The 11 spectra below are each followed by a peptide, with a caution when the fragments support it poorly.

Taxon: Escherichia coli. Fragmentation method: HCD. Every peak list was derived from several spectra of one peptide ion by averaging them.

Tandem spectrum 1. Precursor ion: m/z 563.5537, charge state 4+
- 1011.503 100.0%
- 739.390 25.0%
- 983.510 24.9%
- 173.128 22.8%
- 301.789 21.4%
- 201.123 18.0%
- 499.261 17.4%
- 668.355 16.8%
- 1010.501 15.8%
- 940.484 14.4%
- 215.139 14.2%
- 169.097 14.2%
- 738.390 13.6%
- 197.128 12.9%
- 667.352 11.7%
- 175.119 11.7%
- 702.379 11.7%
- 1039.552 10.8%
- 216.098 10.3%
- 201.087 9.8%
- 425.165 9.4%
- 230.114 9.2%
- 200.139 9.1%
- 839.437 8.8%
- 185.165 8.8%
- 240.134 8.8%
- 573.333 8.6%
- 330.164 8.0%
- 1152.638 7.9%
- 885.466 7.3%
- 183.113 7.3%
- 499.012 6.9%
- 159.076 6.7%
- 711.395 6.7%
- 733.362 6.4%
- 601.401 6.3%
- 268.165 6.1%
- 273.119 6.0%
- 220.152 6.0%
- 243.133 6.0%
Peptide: ELAETNITQVIVTHEVEVAR
P(correct): 90%
Other possibilities: -
Source protein: Arginine transport ATP-binding protein ArtP (artP, P0AAF6); Protein's organism: Escherichia coli
Ions assigned: 175.119: y1, 215.139: a2, 243.133: b2, 573.333: y5, 702.379: y6, 839.437: y7, 940.484: y8, 1039.552: y9, 1152.638: y10

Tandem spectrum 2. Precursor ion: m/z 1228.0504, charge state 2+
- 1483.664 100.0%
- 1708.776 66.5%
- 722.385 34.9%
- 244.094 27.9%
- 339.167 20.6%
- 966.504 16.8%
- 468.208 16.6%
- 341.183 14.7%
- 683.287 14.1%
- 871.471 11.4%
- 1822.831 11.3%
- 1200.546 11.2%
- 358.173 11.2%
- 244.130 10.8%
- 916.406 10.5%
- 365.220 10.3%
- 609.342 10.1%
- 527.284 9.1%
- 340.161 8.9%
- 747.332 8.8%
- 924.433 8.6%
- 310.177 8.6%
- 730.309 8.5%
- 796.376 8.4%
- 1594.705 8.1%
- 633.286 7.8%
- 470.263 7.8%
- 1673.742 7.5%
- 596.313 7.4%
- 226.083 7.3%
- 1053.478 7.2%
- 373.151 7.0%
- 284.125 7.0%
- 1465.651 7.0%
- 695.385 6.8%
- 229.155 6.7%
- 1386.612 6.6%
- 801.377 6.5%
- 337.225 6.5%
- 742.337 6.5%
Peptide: ELNEFNPQPGEFEQIDEEYK
P(correct): 98%
Other possibilities: -
Source protein: DNA repair protein RecN (recN, P05824); Protein's organism: Escherichia coli
Ions assigned: 226.083: int NE-H2O, 244.094: int NE, 284.125: int PGE, 310.177: y2, 339.167: b3-H2O, 340.161: int NPQ, 468.208: b4-H2O, 633.286: b5, 683.287: y5, 730.309: b6-NH3, 742.337: y12^2+, 747.332: b6, 796.376: y6, 924.433: y7, 1053.478: y8, 1200.546: y9, 1386.612: y11, 1465.651: y12-H2O, 1483.664: y12, 1594.705: y13-NH3, 1708.776: y14, 1822.831: y15

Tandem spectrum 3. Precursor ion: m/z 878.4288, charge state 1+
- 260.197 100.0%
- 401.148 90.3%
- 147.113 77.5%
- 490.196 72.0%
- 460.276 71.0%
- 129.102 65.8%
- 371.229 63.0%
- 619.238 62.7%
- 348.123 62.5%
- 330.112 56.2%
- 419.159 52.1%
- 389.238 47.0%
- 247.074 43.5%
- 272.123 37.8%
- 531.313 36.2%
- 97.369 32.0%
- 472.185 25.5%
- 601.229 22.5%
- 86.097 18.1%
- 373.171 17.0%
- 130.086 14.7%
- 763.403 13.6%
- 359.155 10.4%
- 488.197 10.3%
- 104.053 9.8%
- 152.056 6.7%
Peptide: DMTAAELK
P(correct): 99%
Other possibilities: -
Source protein: Aspartate--tRNA ligase (aspS, P21889); Protein's organism: Escherichia coli
Ions assigned: 86.097: imm L/I, 104.053: imm M, 129.102: y1-H2O, 147.113: y1, 247.074: b2, 260.197: y2, 272.123: int AAE, 348.123: b3, 371.229: y3-H2O, 373.171: int TAAE, 389.238: y3, 401.148: b4-H2O, 419.159: b4, 460.276: y4, 472.185: b5-H2O, 490.196: b5, 531.313: y5, 601.229: b6-H2O, 619.238: b6, 763.403: y7

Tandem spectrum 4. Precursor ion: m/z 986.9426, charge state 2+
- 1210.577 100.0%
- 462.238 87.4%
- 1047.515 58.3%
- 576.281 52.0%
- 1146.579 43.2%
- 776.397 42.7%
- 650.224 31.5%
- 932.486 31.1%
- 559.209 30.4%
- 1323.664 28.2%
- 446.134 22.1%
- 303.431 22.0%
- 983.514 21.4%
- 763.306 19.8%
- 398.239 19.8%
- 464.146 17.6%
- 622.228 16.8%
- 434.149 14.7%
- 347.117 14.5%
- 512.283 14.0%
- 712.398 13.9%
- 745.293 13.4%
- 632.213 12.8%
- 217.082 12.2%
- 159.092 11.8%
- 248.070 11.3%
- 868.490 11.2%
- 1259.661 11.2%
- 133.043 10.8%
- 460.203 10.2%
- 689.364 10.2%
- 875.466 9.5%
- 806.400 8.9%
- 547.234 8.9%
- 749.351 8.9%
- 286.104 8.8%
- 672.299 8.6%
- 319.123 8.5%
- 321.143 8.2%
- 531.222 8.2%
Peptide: DTSC[Carbamidomethyl]WIYN[Deamidated]GVSINPM[Oxidation]AK
P(correct): 99%
Other possibilities: -
Ions assigned: 133.043: imm C(cam), 159.092: imm W, 217.082: b2, 248.070: int SC[Carbamidomethyl], 286.104: b3-H2O, 319.123: int C[Carbamidomethyl]W-CO, 347.117: int C[Carbamidomethyl]W, 398.239: y4-CH4SO, 434.149: int SC[Carbamidomethyl]W, 446.134: b4-H2O, 460.203: int C[Carbamidomethyl]WI, 462.238: y4, 464.146: b4, 512.283: y5-CH4SO, 547.234: int SC[Carbamidomethyl]WI, 576.281: y5, 622.228: a5, 632.213: b5-H2O, 650.224: b5, 689.364: y6, 712.398: y7-CH4SO, 745.293: b6-H2O, 763.306: b6, 776.397: y7, 868.490: y9-CH4SO, 875.466: y8, 932.486: y9, 983.514: y10-CH4SO, 1047.515: y10, 1146.579: y11-CH4SO, 1210.577: y11, 1259.661: y12-CH4SO, 1323.664: y12

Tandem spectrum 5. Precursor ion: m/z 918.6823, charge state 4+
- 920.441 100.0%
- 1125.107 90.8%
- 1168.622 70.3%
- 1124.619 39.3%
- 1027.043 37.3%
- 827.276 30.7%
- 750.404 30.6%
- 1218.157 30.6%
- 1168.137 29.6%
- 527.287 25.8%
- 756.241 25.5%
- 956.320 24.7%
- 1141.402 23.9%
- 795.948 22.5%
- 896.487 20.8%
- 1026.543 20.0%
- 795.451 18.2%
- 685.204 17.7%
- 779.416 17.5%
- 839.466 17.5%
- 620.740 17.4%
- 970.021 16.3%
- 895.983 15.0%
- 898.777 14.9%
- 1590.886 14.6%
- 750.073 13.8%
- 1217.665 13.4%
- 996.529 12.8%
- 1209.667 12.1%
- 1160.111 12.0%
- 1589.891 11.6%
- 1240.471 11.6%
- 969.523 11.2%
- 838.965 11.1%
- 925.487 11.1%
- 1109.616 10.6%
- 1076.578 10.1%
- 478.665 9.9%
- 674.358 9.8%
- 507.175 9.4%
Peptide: E[Glu->pyro-Glu]GAVRC[Carbamidomethyl]MKMAM[Oxidation]HGVDTPIDYLNSHGTSTPVGDVK
P(correct): 20%
Other possibilities: E[Glu->pyro-Glu]GAVRC[Carbamidomethyl]MKM[Oxidation]AMHGVDTPIDYLNSHGTSTPVGDVK 20%; E[Glu->pyro-Glu]GAVRC[Carbamidomethyl]M[Oxidation]KMAMHGVDTPIDYLNSHGTSTPVGDVK 20%
Ions assigned, taking the likeliest candidate: nothing assigned

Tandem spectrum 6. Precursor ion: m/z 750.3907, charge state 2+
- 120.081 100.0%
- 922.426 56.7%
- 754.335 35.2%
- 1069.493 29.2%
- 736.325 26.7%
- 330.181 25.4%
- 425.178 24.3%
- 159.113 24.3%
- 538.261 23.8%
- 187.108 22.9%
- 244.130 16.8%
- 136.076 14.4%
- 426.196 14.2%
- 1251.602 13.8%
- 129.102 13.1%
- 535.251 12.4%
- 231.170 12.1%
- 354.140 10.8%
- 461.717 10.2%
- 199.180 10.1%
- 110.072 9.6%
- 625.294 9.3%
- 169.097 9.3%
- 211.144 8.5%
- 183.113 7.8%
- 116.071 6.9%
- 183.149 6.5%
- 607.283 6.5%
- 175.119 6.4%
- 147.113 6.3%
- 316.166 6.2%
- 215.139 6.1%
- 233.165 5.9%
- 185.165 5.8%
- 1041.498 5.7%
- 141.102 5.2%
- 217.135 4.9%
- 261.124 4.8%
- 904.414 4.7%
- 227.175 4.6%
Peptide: DTHALSEPAFISVL
P(correct): 99%
Other possibilities: -
Source protein: Phosphoglucomutase (pgm, P36938); Protein's organism: Escherichia coli
Ions assigned: 110.072: imm H, 120.081: imm F, 141.102: int PA-CO, 159.113: int SV-CO, 169.097: int PA, 187.108: int SV, 231.170: y2, 316.166: int PAF, 354.140: b3, 425.178: b4, 426.196: b8^2+, 461.717: b9^2+, 535.251: b10^2+, 538.261: b5, 607.283: b6-H2O, 625.294: b6, 736.325: b7-H2O, 754.335: b7, 904.414: b9-H2O, 922.426: b9, 1041.498: a10, 1069.493: b10, 1251.602: b12-H2O

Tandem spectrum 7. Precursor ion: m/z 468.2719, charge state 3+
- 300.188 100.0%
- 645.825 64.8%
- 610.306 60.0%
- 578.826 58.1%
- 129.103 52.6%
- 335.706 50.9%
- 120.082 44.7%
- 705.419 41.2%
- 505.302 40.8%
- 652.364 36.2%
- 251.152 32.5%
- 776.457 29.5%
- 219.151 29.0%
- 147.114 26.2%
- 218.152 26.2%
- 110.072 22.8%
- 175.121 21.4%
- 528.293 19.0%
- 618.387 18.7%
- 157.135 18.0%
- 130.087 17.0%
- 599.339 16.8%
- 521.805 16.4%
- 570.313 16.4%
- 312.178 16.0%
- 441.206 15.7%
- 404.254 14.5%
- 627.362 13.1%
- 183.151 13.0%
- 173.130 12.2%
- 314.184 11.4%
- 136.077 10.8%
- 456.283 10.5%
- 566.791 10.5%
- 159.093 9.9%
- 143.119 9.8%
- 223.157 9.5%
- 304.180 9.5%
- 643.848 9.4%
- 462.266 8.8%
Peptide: DRKGAVASLTSVAK
P(correct): 99%
Other possibilities: -
Source protein: PFL-like enzyme TdcE (tdcE, P42632); Protein's organism: Escherichia coli
Ions assigned: 129.103: y1-H2O, 130.087: y1-NH3, 147.114: y1, 218.152: y2, 314.184: b6^2+, 404.254: y4, 505.302: y5, 528.293: b5, 618.387: y6, 627.362: b6, 705.419: y7, 776.457: y8

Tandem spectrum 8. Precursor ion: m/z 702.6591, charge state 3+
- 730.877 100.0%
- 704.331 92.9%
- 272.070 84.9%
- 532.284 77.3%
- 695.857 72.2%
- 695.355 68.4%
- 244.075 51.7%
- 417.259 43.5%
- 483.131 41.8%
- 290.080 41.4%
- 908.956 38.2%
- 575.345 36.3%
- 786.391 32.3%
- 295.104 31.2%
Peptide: EC[Carbamidomethyl]NNQATQQSLKGDDRNK
P(correct): 90%
Other possibilities: -
Source protein: Phosphate starvation-inducible protein PsiF (psiF, P0AFM4); Protein's organism: Escherichia coli
Ions assigned: 272.070: b2-H2O, 290.080: b2, 417.259: y3, 532.284: y4, 695.355: y12^2+, 695.857: y12^2+ isotope, 704.331: y6, 730.877: y13^2+, 786.391: y14-NH3^2+, 908.956: y16^2+

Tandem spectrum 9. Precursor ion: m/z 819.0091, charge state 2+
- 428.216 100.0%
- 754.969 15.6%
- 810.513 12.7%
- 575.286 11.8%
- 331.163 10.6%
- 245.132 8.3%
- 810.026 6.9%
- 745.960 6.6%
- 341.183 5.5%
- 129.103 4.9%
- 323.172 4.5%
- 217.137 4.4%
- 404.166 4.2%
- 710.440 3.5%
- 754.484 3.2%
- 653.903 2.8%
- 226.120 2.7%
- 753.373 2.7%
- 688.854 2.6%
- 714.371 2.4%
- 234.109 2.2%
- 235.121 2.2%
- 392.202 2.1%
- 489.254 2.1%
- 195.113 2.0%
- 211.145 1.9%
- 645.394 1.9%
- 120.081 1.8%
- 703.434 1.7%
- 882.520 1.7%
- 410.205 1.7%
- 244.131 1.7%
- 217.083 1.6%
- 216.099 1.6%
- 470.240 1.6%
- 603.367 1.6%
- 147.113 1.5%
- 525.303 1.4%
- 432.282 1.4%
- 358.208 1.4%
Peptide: ELRRVVEPLITLAK
P(correct): 90%
Other possibilities: -
Source protein: Large ribosomal subunit protein bL17 (rplQ, P0AG44); Protein's organism: Escherichia coli
Ions assigned: 129.103: y1-H2O, 147.113: y1, 432.282: y4, 603.367: b10^2+, 653.903: b11^2+, 710.440: b12^2+, 745.960: b13^2+, 754.484: y13^2+, 882.520: b7

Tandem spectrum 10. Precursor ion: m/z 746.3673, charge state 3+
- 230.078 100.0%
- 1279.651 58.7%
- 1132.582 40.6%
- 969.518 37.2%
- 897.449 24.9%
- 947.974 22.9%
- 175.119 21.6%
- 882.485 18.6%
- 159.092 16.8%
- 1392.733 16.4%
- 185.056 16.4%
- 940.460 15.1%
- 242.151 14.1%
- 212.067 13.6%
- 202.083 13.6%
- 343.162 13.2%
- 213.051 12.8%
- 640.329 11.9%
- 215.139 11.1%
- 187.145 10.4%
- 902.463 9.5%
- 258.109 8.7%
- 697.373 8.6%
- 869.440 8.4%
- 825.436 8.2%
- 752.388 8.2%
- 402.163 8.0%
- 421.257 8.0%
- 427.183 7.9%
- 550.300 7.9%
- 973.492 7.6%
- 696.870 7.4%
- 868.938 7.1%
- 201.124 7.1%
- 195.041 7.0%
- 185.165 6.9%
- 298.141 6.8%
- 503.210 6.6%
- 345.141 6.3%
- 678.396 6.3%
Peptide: DNLTGSEQIFYSGFKEFVR
P(correct): 99%
Other possibilities: -
Source protein: Tol-Pal system protein TolQ (tolQ, P0ABU9); Protein's organism: Escherichia coli
Ions assigned: 175.119: y1, 187.145: int LT-CO, 202.083: a2, 212.067: b2-H2O, 213.051: b2-NH3, 215.139: int LT, 230.078: b2, 242.151: int QI, 258.109: int EQ, 343.162: b3, 345.141: int SEQ, 402.163: int GSEQ, 421.257: y3, 427.183: b4-NH3, 550.300: y4, 640.329: y10^2+, 678.396: y5, 696.870: y11^2+, 697.373: y11^2+ isotope, 752.388: y12-NH3^2+, 868.938: y14^2+, 869.440: y14^2+ isotope, 882.485: y7, 897.449: y15^2+, 947.974: y16^2+, 969.518: y8, 1132.582: y9, 1279.651: y10, 1392.733: y11

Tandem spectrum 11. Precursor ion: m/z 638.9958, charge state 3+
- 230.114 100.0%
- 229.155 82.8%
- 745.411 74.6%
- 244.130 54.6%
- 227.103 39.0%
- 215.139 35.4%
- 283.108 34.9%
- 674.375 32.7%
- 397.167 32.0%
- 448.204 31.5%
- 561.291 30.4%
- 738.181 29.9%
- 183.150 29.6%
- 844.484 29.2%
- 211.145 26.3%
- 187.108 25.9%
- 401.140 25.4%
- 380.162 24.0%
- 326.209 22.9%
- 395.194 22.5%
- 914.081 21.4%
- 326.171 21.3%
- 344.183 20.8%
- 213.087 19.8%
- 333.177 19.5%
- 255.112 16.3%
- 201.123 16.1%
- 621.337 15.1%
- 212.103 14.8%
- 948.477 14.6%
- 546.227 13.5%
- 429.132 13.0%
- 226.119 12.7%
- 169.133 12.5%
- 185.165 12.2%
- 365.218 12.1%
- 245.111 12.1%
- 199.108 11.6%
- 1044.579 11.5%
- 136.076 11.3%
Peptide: EGLDMPEVSLVAILDADK
P(correct): 90%
Other possibilities: -
Source protein: UvrABC system protein B (uvrB, P0A8F8); Protein's organism: Escherichia coli
Ions assigned: 244.130: y2-H2O, 245.111: y2-NH3, 326.171: int PEV, 333.177: y3, 397.167: b4-H2O, 448.204: y4, 546.227: b5, 561.291: y5, 674.375: y6, 745.411: y7, 844.484: y8, 1044.579: y10